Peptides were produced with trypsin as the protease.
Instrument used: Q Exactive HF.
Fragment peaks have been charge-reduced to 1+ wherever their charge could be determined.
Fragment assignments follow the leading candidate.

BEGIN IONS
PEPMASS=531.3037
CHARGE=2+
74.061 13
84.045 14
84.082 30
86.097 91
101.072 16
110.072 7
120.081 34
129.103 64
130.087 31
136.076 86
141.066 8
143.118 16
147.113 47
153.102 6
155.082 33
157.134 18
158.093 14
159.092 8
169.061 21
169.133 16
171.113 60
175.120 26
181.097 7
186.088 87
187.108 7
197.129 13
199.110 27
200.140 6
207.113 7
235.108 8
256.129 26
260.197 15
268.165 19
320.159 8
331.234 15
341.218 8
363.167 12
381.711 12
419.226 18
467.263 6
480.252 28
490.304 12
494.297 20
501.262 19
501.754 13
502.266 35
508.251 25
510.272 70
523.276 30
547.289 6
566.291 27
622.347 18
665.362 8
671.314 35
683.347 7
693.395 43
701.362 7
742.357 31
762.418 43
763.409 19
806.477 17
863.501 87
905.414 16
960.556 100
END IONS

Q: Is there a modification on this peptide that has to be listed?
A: The answer is no.

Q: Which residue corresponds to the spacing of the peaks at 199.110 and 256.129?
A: The peaks are 57.019 apart, matching glycine (G) with residue mass 57.021.

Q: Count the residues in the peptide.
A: Peptide length = 10 residues.

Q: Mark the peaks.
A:
74.06 a1
84.05 imm(Q-NH3)
84.08 imm(K-NH3)
86.10 imm(L/I)
101.07 imm(Q)
129.10 y1-H2O
130.09 y1-NH3
136.08 imm(Y)
147.11 y1
155.08 PG internal
171.11 a2
181.10 b2-H2O
199.11 b2
207.11 YA-CO internal
235.11 YA internal
256.13 b3
260.20 y2
268.17 PGL internal
331.23 y3
363.17 AQY internal
467.26 PGLAQ internal
494.30 y4
693.40 y6
806.48 y7
863.50 y8
960.56 y9

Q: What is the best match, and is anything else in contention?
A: TPGLAQYAIK - 0.99